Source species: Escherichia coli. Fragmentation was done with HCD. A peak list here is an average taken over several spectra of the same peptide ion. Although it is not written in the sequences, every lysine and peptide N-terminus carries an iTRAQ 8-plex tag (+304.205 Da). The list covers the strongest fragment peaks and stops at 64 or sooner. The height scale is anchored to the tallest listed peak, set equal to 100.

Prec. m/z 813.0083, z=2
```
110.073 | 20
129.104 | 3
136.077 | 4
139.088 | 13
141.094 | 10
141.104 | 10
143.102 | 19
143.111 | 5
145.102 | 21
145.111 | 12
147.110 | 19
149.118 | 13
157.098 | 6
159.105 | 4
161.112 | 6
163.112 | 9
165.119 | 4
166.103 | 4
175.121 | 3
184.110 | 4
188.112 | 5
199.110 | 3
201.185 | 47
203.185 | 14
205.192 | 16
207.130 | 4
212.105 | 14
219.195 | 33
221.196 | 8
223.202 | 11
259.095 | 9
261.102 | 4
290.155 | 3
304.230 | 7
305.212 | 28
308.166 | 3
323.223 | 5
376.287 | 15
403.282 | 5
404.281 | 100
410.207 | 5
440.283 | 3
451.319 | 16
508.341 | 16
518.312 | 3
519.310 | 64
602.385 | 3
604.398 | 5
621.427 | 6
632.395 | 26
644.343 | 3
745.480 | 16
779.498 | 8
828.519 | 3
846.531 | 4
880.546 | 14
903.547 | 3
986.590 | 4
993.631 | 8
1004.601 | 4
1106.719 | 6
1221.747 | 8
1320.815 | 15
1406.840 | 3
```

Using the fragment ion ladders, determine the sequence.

Precursor record: m/z 813.0083 | charge 2+ | neutral mass 1624.002 Da.

y ladder as read from the C-terminus, with water plus a proton (19.018) as the base:
y1 451.319: +432.301 = K(+304.21)
y2 508.341: +57.022 = G
y3 621.427: +113.086 = L/I
y5 779.498: +158.071 = a gap that may be A + S, or G + T (this step gives no order)
y6 880.546: +101.048 = T
y7 993.631: +113.085 = L/I
y8 1106.719: +113.088 = L/I
y9 1221.747: +115.028 = D
Step from the final y ion to the whole peptide (MH+): 403.26 = V with the terminal +304.21

b ions, from the N-terminus, starting at a proton (1.007):
b1 404.281: +403.274 = V with the terminal +304.21
b2 519.310: +115.029 = D
b3 632.395: +113.085 = L/I
b4 745.480: +113.085 = L/I
b5 846.531: +101.051 = T
b6 903.547: +57.016 = G
b7 1004.601: +101.054 = T
(MH+ - H2O) less the final b ion: 602.40 = a gap, not read here

VDIITGTLGK, calculated mass 1624.002 Da, is the peptide that was matched. These steps cannot tell L from I.

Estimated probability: 0.99
Fragment annotation: 451.319 y1, 508.341 y2, 621.427 y3, 779.498 y5, 880.546 y6, 993.631 y7, 1106.719 y8, 1221.747 y9, 404.281 b1, 519.310 b2, 632.395 b3, 745.480 b4, 846.531 b5, 903.547 b6, 1004.601 b7, 828.519 b5-H2O, 986.590 b7-H2O, 376.287 a1, 604.398 a3, 305.212 cleaved tag